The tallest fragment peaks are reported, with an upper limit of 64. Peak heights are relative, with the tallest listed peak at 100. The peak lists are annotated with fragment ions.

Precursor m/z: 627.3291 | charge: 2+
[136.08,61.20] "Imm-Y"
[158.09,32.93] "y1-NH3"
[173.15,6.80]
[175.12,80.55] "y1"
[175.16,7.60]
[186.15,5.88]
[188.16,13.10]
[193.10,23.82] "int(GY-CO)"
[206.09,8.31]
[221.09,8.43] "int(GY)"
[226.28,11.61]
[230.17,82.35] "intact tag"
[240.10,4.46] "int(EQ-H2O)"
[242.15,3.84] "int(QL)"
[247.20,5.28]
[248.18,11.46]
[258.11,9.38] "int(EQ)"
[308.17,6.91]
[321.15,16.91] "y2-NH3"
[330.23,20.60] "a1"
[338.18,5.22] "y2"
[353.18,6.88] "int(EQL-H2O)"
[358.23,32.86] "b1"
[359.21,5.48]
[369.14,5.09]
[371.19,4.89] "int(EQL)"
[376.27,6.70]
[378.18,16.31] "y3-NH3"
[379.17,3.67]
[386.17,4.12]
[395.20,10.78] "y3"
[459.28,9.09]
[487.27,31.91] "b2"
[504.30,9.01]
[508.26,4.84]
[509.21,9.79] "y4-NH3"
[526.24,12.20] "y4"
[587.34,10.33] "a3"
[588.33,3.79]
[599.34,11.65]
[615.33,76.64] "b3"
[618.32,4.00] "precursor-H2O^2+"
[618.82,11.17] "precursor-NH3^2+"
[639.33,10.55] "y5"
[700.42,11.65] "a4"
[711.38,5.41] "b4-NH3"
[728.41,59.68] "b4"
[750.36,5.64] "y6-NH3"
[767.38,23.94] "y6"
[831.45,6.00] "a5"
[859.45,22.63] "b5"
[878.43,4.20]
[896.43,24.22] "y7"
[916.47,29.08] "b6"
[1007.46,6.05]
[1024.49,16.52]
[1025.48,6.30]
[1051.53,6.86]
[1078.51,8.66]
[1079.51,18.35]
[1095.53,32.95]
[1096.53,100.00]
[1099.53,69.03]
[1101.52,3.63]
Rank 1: (+229.16)-QEQLMGYR
Estimated probability: 0.99
Mods: a TMT 6/10/11-plex tag on the N-terminus
Elemental formula: C51[13C]4H89N14[15N]O16S
Calculated mass: 1252.6437 Da
Precursor mass error: -0.0 ppm
Explained intensity: 65%
Bond coverage: 7 of 7
From protein: E3 SUMO-protein ligase CBX4 (CBX4, O00257)
Location: 63-70
Taxon: Homo sapiens
Neutral mass: 1252.644 Da

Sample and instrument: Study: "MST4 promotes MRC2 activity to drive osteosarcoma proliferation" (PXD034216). Species: Homo sapiens. Sample details: strain: SaOS-2; material: osteosarcoma cells; tmt mix: MST4 overexpression and empty vector control, three replicates each. Proteolysis: trypsin. How were the spectra acquired? On Orbitrap Fusion, using HCD.